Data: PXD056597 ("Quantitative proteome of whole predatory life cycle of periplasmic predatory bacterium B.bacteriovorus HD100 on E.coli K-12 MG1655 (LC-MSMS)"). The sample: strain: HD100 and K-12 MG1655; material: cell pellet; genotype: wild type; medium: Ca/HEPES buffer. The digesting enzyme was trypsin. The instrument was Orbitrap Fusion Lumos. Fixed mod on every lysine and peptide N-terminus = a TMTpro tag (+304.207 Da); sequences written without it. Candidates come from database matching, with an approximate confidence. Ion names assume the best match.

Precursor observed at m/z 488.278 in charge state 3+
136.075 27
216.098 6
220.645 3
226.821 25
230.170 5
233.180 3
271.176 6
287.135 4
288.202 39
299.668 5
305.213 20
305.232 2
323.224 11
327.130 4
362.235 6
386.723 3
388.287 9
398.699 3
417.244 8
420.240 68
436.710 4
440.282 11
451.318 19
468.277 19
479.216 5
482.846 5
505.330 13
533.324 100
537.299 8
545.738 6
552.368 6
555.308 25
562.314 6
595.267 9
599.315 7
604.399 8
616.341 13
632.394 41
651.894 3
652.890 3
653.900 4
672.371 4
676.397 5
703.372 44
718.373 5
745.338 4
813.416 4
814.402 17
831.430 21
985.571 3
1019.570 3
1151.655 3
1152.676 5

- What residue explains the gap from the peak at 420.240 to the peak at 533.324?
  The match is leucine or isoleucine (L/I): gap 113.084, residue mass 113.084.

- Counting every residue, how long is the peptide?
  10 residues.

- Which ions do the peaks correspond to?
  - 288.202: y2
- 417.244: y3
- 616.341: y5
- 703.372: y6
- 831.430: y7
- 420.240: b1
- 533.324: b2
- 632.394: b3
- 271.176: y2-NH3
- 599.315: y5-NH3
- 299.668: y5-H2O 2+
- 813.416: y7-H2O
- 814.402: y7-NH3
- 505.330: a2
- 604.399: a3
- 216.098: int QS
- 287.135: int SQA
- 305.213: intact tag

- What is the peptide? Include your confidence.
  DLVQSQAEIR - 0.99